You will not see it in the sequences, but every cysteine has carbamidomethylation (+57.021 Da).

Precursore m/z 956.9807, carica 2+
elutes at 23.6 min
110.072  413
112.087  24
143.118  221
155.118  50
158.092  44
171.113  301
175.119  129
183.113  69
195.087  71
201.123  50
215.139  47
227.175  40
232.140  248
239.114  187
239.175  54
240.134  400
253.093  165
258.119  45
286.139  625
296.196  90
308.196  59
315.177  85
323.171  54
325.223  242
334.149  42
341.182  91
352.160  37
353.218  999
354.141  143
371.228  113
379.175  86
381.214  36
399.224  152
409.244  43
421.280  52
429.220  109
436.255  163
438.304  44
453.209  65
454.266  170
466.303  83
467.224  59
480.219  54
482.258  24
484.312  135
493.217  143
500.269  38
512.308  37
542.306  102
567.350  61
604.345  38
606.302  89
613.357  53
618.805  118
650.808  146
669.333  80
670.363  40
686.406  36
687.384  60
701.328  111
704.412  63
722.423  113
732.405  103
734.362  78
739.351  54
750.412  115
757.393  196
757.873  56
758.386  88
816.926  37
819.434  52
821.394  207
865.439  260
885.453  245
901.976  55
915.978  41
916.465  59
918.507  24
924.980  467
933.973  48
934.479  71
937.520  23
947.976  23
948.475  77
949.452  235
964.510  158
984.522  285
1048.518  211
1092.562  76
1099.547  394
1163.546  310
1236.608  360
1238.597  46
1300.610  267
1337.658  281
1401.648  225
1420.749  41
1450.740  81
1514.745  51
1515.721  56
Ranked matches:
  GLS(fo)ILTHDVQSQLNM(ox)GR, 80%
  (fo)-GLSILTHDVQSQLNM(ox)GR, 10%
Source protein: Talin rod domain-containing protein 1 (TLNRD1, Q9H1K6); Organism: Homo sapiens; Neutral mass: 1911.947 Da
Interpreted peaks (top candidate): imm. H (110.072), imm. R-NH3 (112.087), a2 (143.118), y1-NH3 (158.092), b2 (171.113), y1 (175.119), LT internal (215.139), IL internal (227.175), y2 (232.140), TH internal (239.114), HD internal (253.093), b3 (286.139), y3-CH4SO (315.177), HDV internal (352.160), THD internal (354.141), a4 (371.228), y3 (379.175), b4-H2O (381.214), b4 (399.224), y4-CH4SO (429.220), THDV internal (453.209), LTHD internal (467.224), HDVQ internal (480.219), a5 (484.312), y4 (493.217), b5 (512.308), y5-CH4SO (542.306), y5 (606.302), b6 (613.357), y11-CH4SO^2+ (618.805), y11^2+ (650.808), y12-CH4SO^2+ (669.333), y6-CH4SO (670.363), y12^2+ (701.328), a7 (722.423), b7-H2O (732.405), y6 (734.362), b7 (750.412), y7-CH4SO (757.393), y13^2+ (757.873), y7 (821.394), b8 (865.439), y8-CH4SO (885.453), p-CH4SO^2+ (924.980), p-H2O^2+ (947.976), p-NH3^2+ (948.475), y8 (949.452), b9 (964.510), y9-CH4SO (984.522), y9 (1048.518), b10 (1092.562), y10-CH4SO (1099.547), y10 (1163.546), y11-CH4SO (1236.608), y11 (1300.610), y12-CH4SO (1337.658), y12 (1401.648), b13 (1420.749), y13-CH4SO (1450.740), y13 (1514.745)

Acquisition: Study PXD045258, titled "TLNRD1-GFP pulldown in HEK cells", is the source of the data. Origin (species): Homo sapiens. Sample conditions: strain: HEK293T; material: cell lysate; genotype: transient expression of GFP-TLNRD1; treatment: GFP-TLNRD1 bait; medium: DMEM with 10% fetal bovine serum; extract: GFP-Trap pulldown. Digestion protease: trypsin. Tandem mass spectra were obtained on Orbitrap Fusion Lumos by means of HCD fragmentation.